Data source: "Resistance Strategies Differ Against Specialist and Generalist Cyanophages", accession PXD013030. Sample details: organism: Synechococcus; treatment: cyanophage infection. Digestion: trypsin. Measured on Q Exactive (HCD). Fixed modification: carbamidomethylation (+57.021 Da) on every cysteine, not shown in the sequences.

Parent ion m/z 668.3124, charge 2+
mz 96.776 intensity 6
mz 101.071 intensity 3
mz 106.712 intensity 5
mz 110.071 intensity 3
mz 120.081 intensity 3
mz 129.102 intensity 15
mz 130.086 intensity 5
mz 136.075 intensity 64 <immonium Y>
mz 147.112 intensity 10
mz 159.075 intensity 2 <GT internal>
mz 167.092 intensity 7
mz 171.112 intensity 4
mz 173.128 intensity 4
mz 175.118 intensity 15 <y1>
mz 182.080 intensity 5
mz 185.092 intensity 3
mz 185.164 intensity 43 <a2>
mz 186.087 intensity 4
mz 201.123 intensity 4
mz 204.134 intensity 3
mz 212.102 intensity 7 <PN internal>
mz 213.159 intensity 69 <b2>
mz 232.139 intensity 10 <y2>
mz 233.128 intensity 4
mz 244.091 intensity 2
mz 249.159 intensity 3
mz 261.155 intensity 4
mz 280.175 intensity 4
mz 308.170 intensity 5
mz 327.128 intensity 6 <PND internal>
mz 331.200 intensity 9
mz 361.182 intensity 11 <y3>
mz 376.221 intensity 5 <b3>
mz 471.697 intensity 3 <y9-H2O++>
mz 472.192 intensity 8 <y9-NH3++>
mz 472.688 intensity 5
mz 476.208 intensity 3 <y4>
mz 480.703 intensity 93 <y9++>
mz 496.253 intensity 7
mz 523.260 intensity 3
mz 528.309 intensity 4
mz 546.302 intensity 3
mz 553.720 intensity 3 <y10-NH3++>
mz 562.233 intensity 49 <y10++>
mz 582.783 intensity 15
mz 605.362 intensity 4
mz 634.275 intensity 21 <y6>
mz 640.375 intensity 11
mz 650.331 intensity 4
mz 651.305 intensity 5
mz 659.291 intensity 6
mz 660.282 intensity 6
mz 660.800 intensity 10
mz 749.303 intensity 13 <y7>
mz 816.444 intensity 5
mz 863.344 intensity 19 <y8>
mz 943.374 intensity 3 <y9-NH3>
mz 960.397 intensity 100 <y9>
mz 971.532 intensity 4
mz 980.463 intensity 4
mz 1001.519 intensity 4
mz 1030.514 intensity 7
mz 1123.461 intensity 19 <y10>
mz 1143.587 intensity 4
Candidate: VLYPNDGTDEGR - 99%
Modifications: none; Calculated mass: 1334.6103 Da; Mass error: -0.0 ppm; Backbone bonds with an ion: 9 of 11; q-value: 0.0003; Neutral mass: 1334.610 Da; Stretches of unproven order: V1-L2, G7-T8